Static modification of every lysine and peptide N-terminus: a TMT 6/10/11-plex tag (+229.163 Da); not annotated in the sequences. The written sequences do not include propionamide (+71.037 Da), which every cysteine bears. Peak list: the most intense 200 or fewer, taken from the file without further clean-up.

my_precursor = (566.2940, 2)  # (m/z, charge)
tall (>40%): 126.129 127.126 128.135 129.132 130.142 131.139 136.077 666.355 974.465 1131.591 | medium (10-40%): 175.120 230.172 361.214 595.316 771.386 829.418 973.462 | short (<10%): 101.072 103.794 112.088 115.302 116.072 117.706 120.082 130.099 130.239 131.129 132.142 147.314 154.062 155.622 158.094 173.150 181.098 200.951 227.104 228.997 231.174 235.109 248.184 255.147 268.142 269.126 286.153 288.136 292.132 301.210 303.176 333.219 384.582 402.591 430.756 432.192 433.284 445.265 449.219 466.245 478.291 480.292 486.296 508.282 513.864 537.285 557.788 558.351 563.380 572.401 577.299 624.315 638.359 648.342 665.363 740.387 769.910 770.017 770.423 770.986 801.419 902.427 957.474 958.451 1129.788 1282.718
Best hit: MFSAYQR [firm]
Mods: only the fixed ones
Species: Mus musculus
Measured neutral mass: 1130.573 Da
Ion assignments: 175.120 = y(1), 466.245 = y(3), 537.285 = y(4), 624.315 = y(5), 771.386 = y(6), 361.214 = b(1), 508.282 = b(2), 595.316 = b(3), 666.355 = b(4), 829.418 = b(5), 957.474 = b(6), 158.094 = y(1)-NH3, 286.153 = y(2)-NH3, 449.219 = y(3)-NH3, 577.299 = b(3)-H2O, 648.342 = b(4)-H2O, 333.219 = a(1), 480.292 = a(2), 638.359 = a(4), 801.419 = a(5), 557.788 = prec-NH3^2, 1131.591 = prec, 235.109 = internal FS, 292.132 = internal YQ, 101.072 = imm. Q, 112.088 = imm. R-NH3, 120.082 = imm. F, 136.077 = imm. Y, 230.172 = intact tag, 126.129 = reporter ion, 127.126 = reporter ion, 128.135 = reporter ion, 129.132 = reporter ion, 130.142 = reporter ion, 131.139 = reporter ion, 132.142 = reporter ion isotope, 231.174 = intact tag isotope

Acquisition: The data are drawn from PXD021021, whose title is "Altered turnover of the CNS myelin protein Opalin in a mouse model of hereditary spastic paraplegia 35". Source species: Mus musculus. Sample details: material: brain myelin; mixed conditions: wild type and FA2H knockout at 6, 13 and 17 months. Protease used: trypsin. The mass spectrometer used for acquisition was LTQ Orbitrap Velos. Peaks come from MaxQuant's processed lists, in which most multiply charged fragments are given as 1+.